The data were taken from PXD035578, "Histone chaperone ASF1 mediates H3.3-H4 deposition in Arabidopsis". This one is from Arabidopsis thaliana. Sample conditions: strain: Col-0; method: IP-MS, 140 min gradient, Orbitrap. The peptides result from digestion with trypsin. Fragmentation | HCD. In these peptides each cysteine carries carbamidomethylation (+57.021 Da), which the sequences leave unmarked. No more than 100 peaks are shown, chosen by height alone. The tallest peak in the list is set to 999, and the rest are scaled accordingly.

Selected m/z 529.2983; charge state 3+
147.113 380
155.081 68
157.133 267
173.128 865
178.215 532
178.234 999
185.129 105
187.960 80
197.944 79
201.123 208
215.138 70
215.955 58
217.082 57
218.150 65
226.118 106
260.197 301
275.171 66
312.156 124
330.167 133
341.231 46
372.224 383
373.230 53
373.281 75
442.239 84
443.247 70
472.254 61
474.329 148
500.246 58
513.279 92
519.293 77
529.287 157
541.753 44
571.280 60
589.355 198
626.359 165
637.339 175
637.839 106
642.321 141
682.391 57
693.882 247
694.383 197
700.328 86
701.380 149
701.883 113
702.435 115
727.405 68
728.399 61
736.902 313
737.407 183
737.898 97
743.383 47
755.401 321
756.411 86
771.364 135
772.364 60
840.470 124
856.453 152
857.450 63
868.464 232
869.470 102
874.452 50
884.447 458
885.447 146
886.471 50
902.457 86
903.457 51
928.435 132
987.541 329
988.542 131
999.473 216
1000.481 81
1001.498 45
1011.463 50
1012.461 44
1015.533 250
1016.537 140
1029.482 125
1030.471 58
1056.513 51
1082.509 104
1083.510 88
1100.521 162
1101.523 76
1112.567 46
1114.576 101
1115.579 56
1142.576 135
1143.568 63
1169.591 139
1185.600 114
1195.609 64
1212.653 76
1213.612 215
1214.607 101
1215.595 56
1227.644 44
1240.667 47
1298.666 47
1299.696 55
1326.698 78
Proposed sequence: LAIRGDEELDTLIK
Reliability: very high
Modified residues: none
Formula: C69H120N18O24
Precursor mass error: +0.5 ppm
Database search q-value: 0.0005
Observed mass: 1584.873 Da
Termini: one end was not made by the enzyme
Assigned peaks: y(1) = 147.11 | y(2) = 260.20 | y(3) = 373.28 | y(4) = 474.33 | y(5) = 589.36 | y(6) = 702.44 | y(12)++ = 701.38 | y(13)++ = 736.90 | b(2) = 185.13 | b(6) = 626.36 | b(7) = 755.40 | b(8) = 884.45 | b(10) = 1112.57 | b(11) = 1213.61 | b(12) = 1326.70 | y(8)-NH3++ = 472.25 | y(10)-H2O = 1114.58 | b(11)-H2O = 1195.61 | a(2) = 157.13 | a(7) = 727.41 | a(8) = 856.45 | internal LDT-H2O = 312.16 | internal LDT = 330.17 | internal AIR = 341.23 | internal IRGD = 442.24 | internal LDTL = 443.25 | y(12)++ isotope = 701.88 | y(13)++ isotope = 737.41 | b(7) isotope = 756.41 | a(8) isotope = 857.45 | b(8) isotope = 885.45 | y(10)-H2O isotope = 1115.58 | b(11) isotope = 1214.61